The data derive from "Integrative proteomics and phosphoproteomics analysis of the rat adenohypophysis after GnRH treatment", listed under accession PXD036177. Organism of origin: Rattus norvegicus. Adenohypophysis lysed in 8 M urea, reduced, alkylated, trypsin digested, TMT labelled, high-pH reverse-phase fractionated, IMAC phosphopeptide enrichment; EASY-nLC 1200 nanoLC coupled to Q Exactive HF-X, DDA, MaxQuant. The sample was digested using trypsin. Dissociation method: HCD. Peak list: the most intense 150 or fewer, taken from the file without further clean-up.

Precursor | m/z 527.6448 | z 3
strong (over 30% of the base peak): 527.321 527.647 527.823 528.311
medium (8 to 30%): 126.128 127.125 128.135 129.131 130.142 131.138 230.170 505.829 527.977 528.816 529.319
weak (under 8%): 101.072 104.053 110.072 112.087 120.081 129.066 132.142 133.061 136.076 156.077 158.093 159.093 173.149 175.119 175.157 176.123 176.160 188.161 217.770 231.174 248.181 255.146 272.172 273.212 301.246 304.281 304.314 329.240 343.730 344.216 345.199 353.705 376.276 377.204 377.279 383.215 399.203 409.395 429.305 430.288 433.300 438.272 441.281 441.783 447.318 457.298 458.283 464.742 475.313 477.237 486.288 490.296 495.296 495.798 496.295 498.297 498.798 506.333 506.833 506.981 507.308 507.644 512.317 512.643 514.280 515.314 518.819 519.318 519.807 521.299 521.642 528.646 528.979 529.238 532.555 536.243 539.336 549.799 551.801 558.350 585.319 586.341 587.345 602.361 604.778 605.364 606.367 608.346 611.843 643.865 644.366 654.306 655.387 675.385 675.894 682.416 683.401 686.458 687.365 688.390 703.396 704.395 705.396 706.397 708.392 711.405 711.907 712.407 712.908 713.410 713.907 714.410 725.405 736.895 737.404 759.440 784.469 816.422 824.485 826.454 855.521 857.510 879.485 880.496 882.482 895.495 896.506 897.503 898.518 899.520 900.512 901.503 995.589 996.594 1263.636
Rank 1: (tmt)-DIQPPDGK(tmt)PR (99%)
Modifications: a TMT 6/10/11-plex tag on the N-terminus and a TMT 6/10/11-plex tag on K8
Chemical formula: C64[13C]8H119N17[15N]2O20
Precursor mass error: +2.4 ppm
Explained intensity: 41%
Backbone bonds with an ion: 7 of 9
Observed mass: 1579.913 Da
Order not shown by the fragments: P5-D6, G7-K8
Annotated peaks: imm. Q = 101.072, imm. R-NH3 = 112.087, reporter ion = 126.128, reporter ion = 127.125, reporter ion = 128.135, reporter ion = 129.131, reporter ion = 130.142, reporter ion = 131.138, reporter ion M+1 = 132.142, y(1)-NH3 = 158.093, y(1) = 175.119, y(1) M+1 = 176.123, intact tag = 230.170, intact tag M+1 = 231.174, y(2)-NH3 = 255.146, y(2) = 272.172, y(4) 2+ = 343.730, b(1) = 345.199, a(2) = 430.288, b(2) = 458.283, y(7) 2+ = 498.297, y(7) 2+ M+1 = 498.798, parent-H2O 3+ = 521.642, parent 3+ = 527.647, parent 3+ M+1 = 527.977, parent 3+ M+2 = 528.311, parent 3+ M+3 = 528.646, a(3) = 558.350, b(3) = 586.341, b(3) M+1 = 587.345, b(8) 2+ = 655.387, b(4) = 683.401, y(4) = 686.458, y(7) = 995.589, y(7) M+1 = 996.594